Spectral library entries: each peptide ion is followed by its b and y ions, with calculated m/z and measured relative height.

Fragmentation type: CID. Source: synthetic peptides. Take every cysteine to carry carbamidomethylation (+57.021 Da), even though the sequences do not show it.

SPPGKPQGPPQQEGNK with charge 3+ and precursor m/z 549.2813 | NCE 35
185.092[3] b(2)
224.114[1] y(4)²⁺
234.134[1] b(5)²⁺
261.156[1] y(2)
282.145[1] b(3)
288.143[1] y(5)²⁺
318.177[1] y(3)
339.166[1] b(4)
346.690[1] b(7)²⁺
352.172[1] y(6)²⁺
375.201[1] b(8)²⁺
423.727[1] b(9)²⁺
447.220[1] y(4)
449.225[1] y(8)²⁺
467.261[1] b(5)
472.253[1] b(10)²⁺
477.736[1] y(9)²⁺
536.283[1] b(11)²⁺
564.314[1] b(6)
575.278[1] y(5)
590.291[1] y(11)²⁺
600.312[2] b(12)²⁺
654.339[1] y(12)²⁺
682.849[5] y(13)²⁺
692.373[1] b(7)
693.344[1] b(14)²⁺
703.337[1] y(6)
731.376[100] y(14)²⁺
750.365[2] b(15)²⁺
779.902[1] y(15)²⁺
800.390[1] y(7)
846.447[1] b(9)
897.442[1] y(8)
943.500[1] b(10)
954.464[1] y(9)
1071.558[1] b(11)
1179.575[1] y(11)
1199.617[1] b(12)

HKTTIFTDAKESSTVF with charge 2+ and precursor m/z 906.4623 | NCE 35
265.155[1] y(2)
266.161[1] b(2)
366.202[1] y(3)
367.209[1] b(3)
453.234[1] y(4)
468.257[2] b(4)
492.238[1] y(9)²⁺
508.264[1] b(9)²⁺
540.266[1] y(5)
572.311[1] b(10)²⁺
581.341[8] b(5)
616.296[1] y(11)²⁺
636.833[2] b(11)²⁺
669.309[1] y(6)
680.349[2] b(12)²⁺
723.362[1] y(13)²⁺
723.865[4] b(13)²⁺
728.409[6] b(6)
773.885[1] y(14)²⁺
774.389[13] b(14)²⁺
797.404[7] y(7)
823.923[100] b(15)²⁺
829.457[5] b(7)
837.933[4] y(15)²⁺
868.441[10] y(8)
944.484[13] b(8)
983.468[3] y(9)
1015.521[5] b(9)
1084.516[4] y(10)
1143.616[5] b(10)
1231.584[11] y(11)
1272.658[3] b(11)
1344.668[2] y(12)
1359.690[1] b(12)
1445.716[3] y(13)
1446.722[2] b(13)
1546.764[10] y(14)
1547.770[5] b(14)
1646.838[1] b(15)
1674.859[1] y(15)

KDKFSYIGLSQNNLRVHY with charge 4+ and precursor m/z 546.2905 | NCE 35
160.074[1] y(2)²⁺
182.081[5] y(1)
192.108[1] y(4)³⁺
244.129[1] b(2)
257.134[1] b(6)³⁺
260.150[1] b(4)²⁺
287.658[1] y(4)²⁺
303.666[1] b(5)²⁺
319.140[4] y(2)
344.200[1] y(5)²⁺
348.518[1] y(8)³⁺
351.531[1] b(9)³⁺
372.224[2] b(3)
380.541[1] b(10)³⁺
385.198[3] b(6)²⁺
401.222[1] y(6)²⁺
415.223[3] y(10)³⁺
418.208[2] y(3)
441.740[15] b(7)²⁺
458.243[4] y(7)²⁺
461.242[3] b(12)³⁺
470.250[2] b(8)²⁺
499.256[1] b(13)³⁺
519.293[3] b(4)
522.273[6] y(8)²⁺
526.279[4] y(13)³⁺
526.792[4] b(9)²⁺
536.951[1] b(14)³⁺
555.290[1] y(14)³⁺
565.789[26] y(9)²⁺
570.308[3] b(10)²⁺
574.310[3] y(4)
588.985[5] b(15)³⁺
604.313[1] y(15)³⁺
606.325[3] b(5)
622.007[15] b(16)³⁺
622.331[15] y(10)²⁺
634.338[2] b(11)²⁺
647.011[2] y(16)³⁺
650.841[100] y(11)²⁺
667.694[13] b(17)³⁺
685.353[22] y(17)³⁺
687.394[3] y(5)
691.359[2] b(12)²⁺
707.383[25] y(12)²⁺
748.381[2] b(13)²⁺
769.388[7] b(6)
788.915[2] y(13)²⁺
801.437[1] y(6)
832.431[1] y(14)²⁺
882.472[3] b(7)
905.965[3] y(15)²⁺
915.480[2] y(7)
932.507[4] b(16)²⁺
939.493[2] b(8)
970.013[1] y(16)²⁺
1027.526[1] y(17)²⁺
1043.538[1] y(8)
1052.578[1] b(9)
1130.570[1] y(9)
1139.609[1] b(10)
1243.654[1] y(10)
1300.676[1] y(11)

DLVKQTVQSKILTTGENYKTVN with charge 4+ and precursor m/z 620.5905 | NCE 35
229.118[8] b(2)
231.140[2] y(4)²⁺
232.129[3] y(2)
312.671[4] y(5)²⁺
328.187[5] b(3)
333.177[4] y(3)
343.198[5] b(6)²⁺
369.693[29] y(6)²⁺
376.552[1] b(10)³⁺
392.732[17] b(7)²⁺
414.247[2] b(11)³⁺
434.214[5] y(7)²⁺
451.942[2] b(12)³⁺
456.282[3] b(4)
461.272[51] y(4)
462.725[17] y(8)²⁺
485.624[4] b(13)³⁺
494.272[3] y(13)³⁺
500.277[9] b(9)²⁺
513.249[19] y(9)²⁺
519.307[7] b(14)³⁺
523.282[8] y(14)³⁺
538.314[7] b(15)³⁺
563.772[26] y(10)²⁺
564.325[26] b(10)²⁺
581.328[52] b(16)³⁺
584.340[13] b(5)
620.314[1] y(11)²⁺
624.335[17] y(5)
632.674[3] y(17)³⁺
675.360[4] y(18)³⁺
676.856[3] y(12)²⁺
677.409[65] b(12)²⁺
685.388[27] b(6)
716.395[8] b(19)³⁺
718.058[19] y(19)³⁺
727.932[36] b(13)²⁺
738.378[71] y(6)
750.078[65] b(20)³⁺
751.081[31] y(20)³⁺
778.456[51] b(14)²⁺
788.776[11] y(21)³⁺
806.967[28] b(15)²⁺
848.449[48] y(15)²⁺
867.421[7] y(7)
871.488[100] b(16)²⁺
912.515[7] b(8)
924.442[5] y(8)
928.510[50] b(17)²⁺
948.507[1] y(17)²⁺
999.547[5] b(9)
1010.042[33] b(18)²⁺
1012.537[3] y(18)²⁺
1025.490[2] y(9)
1074.089[3] b(19)²⁺
1076.584[1] y(19)²⁺
1124.613[4] b(20)²⁺
1126.537[1] y(10)
1127.642[1] b(10)
1182.660[1] y(21)²⁺
1240.726[1] b(11)
1352.706[1] y(12)
1353.810[1] b(12)

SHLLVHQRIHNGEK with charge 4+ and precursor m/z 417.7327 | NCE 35
138.581[1] y(2)²⁺
147.113[5] y(1)
167.092[2] y(3)²⁺
195.431[4] y(5)³⁺
224.114[1] y(4)²⁺
225.098[35] b(2)
226.137[4] b(4)²⁺
272.489[1] b(7)³⁺
275.671[1] b(5)²⁺
276.155[1] y(2)
285.159[1] y(7)³⁺
292.643[1] y(5)²⁺
333.177[2] y(3)
338.182[9] b(3)
344.200[9] b(6)²⁺
349.185[1] y(6)²⁺
362.217[2] b(9)³⁺
406.555[8] y(10)³⁺
407.904[11] b(10)³⁺
408.230[11] b(7)²⁺
427.236[4] y(7)²⁺
444.249[18] y(11)³⁺
445.918[9] b(11)³⁺
447.220[6] y(4)
451.266[7] b(4)
481.944[100] y(12)³⁺
486.280[6] b(8)²⁺
491.265[36] y(8)²⁺
507.939[47] b(13)³⁺
527.630[7] y(13)³⁺
550.335[10] b(5)
559.794[24] y(9)²⁺
584.279[4] y(5)
609.329[24] y(10)²⁺
611.352[4] b(10)²⁺
665.871[6] y(11)²⁺
668.373[1] b(11)²⁺
687.394[1] b(6)
696.884[2] b(12)²⁺
697.363[2] y(6)
722.413[1] y(12)²⁺
761.405[1] b(13)²⁺
815.452[1] b(7)
853.464[1] y(7)
971.553[1] b(8)
981.522[1] y(8)
1084.637[1] b(9)

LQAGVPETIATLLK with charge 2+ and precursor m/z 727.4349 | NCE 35
242.150[6] b(2)
260.197[1] y(2)
313.187[6] b(3)
370.208[1] b(4)
373.281[1] y(3)
380.252[1] y(7)²⁺
444.774[1] y(8)²⁺
469.277[28] b(5)
474.329[1] y(4)
493.300[1] y(9)²⁺
542.834[1] y(10)²⁺
545.366[2] y(5)
566.330[1] b(6)
571.345[1] y(11)²⁺
606.864[1] y(12)²⁺
658.450[1] y(6)
670.893[2] y(13)²⁺
695.372[1] b(7)
759.497[1] y(7)
796.420[1] b(8)
888.540[1] y(8)
909.504[1] b(9)
980.541[1] b(10)
985.593[100] y(9)
1081.589[1] b(11)
1084.661[2] y(10)
1141.683[8] y(11)
1194.673[1] b(12)
1212.720[19] y(12)
1307.757[1] b(13)

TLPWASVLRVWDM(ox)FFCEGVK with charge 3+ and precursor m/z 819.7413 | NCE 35
246.181[1] y(2)
296.642[1] y(5)²⁺
303.203[1] y(3)
312.192[1] b(3)
370.176[1] y(6)²⁺
432.245[2] y(4)
443.710[2] y(7)²⁺
498.271[1] b(4)
517.228[3] y(8)²⁺
562.335[2] b(10)²⁺
569.308[4] b(5)
574.741[2] y(9)²⁺
592.276[6] y(5)
655.374[3] b(11)²⁺
656.340[3] b(6)
667.781[7] y(10)²⁺
717.315[3] y(11)²⁺
739.344[3] y(6)
755.409[7] b(7)
786.406[5] b(13)²⁺
795.366[8] y(12)²⁺
851.908[23] y(13)²⁺
859.940[2] b(14)²⁺
868.493[2] b(8)
886.413[3] y(7)
901.442[6] y(14)²⁺
933.474[3] b(15)²⁺
944.958[21] y(15)²⁺
980.476[19] y(16)²⁺
1013.489[4] b(16)²⁺
1024.594[3] b(9)
1033.448[7] y(8)
1073.516[11] y(17)²⁺
1078.011[1] b(17)²⁺
1123.662[100] b(10)
1148.475[6] y(9)
1178.584[1] y(19)²⁺
1309.742[1] b(11)
1334.554[2] y(10)
1424.769[1] b(12)
1433.623[1] y(11)
1865.941[1] b(15)

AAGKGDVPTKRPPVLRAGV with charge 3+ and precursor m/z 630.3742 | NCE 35
200.103[1] b(3)
246.145[1] y(3)
258.169[1] y(5)²⁺
300.161[1] b(7)²⁺
328.198[2] b(4)
356.229[1] y(7)²⁺
385.219[1] b(5)
399.211[1] b(9)²⁺
402.246[1] y(4)
404.756[2] y(8)²⁺
463.259[1] b(10)²⁺
482.806[2] y(9)²⁺
500.246[11] b(6)
515.330[1] y(5)
541.309[7] b(11)²⁺
546.854[1] y(10)²⁺
589.836[1] b(12)²⁺
597.378[17] y(11)²⁺
599.315[8] b(7)
614.398[1] y(6)
638.362[1] b(13)²⁺
645.904[42] y(12)²⁺
687.896[2] b(14)²⁺
695.438[90] y(13)²⁺
696.367[25] b(8)
711.451[1] y(7)
744.438[1] b(15)²⁺
752.952[16] y(14)²⁺
781.462[100] y(15)²⁺
797.415[1] b(9)
808.504[9] y(8)
822.489[1] b(16)²⁺
845.510[5] y(16)²⁺
874.021[16] y(17)²⁺
886.518[1] b(18)²⁺
909.539[1] y(18)²⁺
925.510[1] b(10)
964.605[1] y(9)
1081.611[1] b(11)
1178.664[1] b(12)
1275.717[1] b(13)

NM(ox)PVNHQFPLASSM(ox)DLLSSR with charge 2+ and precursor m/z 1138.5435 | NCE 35
458.207[5] b(4)
462.267[6] y(4)
541.761[1] y(10)²⁺
572.250[3] b(5)
575.351[52] y(5)
598.303[1] y(11)²⁺
633.308[4] b(11)²⁺
646.829[3] y(12)²⁺
690.378[13] y(6)
709.309[12] b(6)
720.340[3] b(13)²⁺
720.364[3] y(13)²⁺
784.393[2] y(14)²⁺
793.858[4] b(14)²⁺
837.367[33] b(7)
837.413[33] y(7)
851.372[4] b(15)²⁺
907.914[3] b(16)²⁺
924.445[11] y(8)
959.478[5] y(17)²⁺
964.456[14] b(17)²⁺
984.436[47] b(8)
1007.972[96] b(18)²⁺
1008.004[96] y(18)²⁺
1011.478[28] y(9)
1082.515[22] y(10)
1194.572[12] b(10)
1195.599[6] y(11)
1265.609[13] b(11)
1292.651[100] y(12)
1352.642[2] b(12)
1439.674[37] b(13)
1439.720[37] y(13)
1567.778[23] y(14)
1586.709[8] b(14)
1701.736[23] b(15)
1704.837[17] y(15)
1818.880[14] y(16)
1917.949[5] y(17)
1927.904[10] b(17)

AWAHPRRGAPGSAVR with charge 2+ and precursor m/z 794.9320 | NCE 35
258.124[2] b(2)
274.187[1] y(2)
329.161[1] b(3)
329.188[1] y(7)²⁺
345.224[1] y(3)
432.257[5] y(4)
435.749[1] y(9)²⁺
438.241[8] b(7)²⁺
466.220[16] b(4)
489.278[1] y(5)
502.270[3] b(9)²⁺
562.326[20] y(11)²⁺
563.273[4] b(5)
579.307[5] b(11)²⁺
586.331[14] y(6)
622.823[8] b(12)²⁺
630.855[13] y(12)²⁺
657.368[10] y(7)
658.342[20] b(13)²⁺
666.374[8] y(13)²⁺
707.876[100] b(14)²⁺
714.389[54] y(8)
719.374[25] b(6)
759.413[11] y(14)²⁺
870.490[20] y(9)
875.475[24] b(7)
932.496[6] b(8)
1003.533[8] b(9)
1026.592[1] y(10)
1100.586[1] b(10)
1123.644[3] y(11)
1157.608[4] b(11)
1315.677[1] b(13)
1414.745[11] b(14)

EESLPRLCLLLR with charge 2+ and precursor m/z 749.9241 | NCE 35
259.092[1] b(2)
288.203[1] y(2)
346.124[2] b(3)
394.247[1] y(6)²⁺
401.287[2] y(3)
413.227[2] b(7)²⁺
459.209[1] b(4)
472.297[1] y(7)²⁺
493.242[1] b(8)²⁺
514.371[3] y(4)
520.823[10] y(8)²⁺
556.261[1] b(5)
577.366[6] y(9)²⁺
606.326[1] b(10)²⁺
620.882[100] y(10)²⁺
662.868[1] b(11)²⁺
674.402[6] y(5)
685.403[62] y(11)²⁺
712.362[4] b(6)
787.486[10] y(6)
825.446[1] b(7)
943.587[1] y(7)
985.477[3] b(8)
1040.640[1] y(8)
1098.561[5] b(9)
1153.724[1] y(9)
1211.645[9] b(10)
1240.756[1] y(10)
1324.729[17] b(11)
1369.798[1] y(11)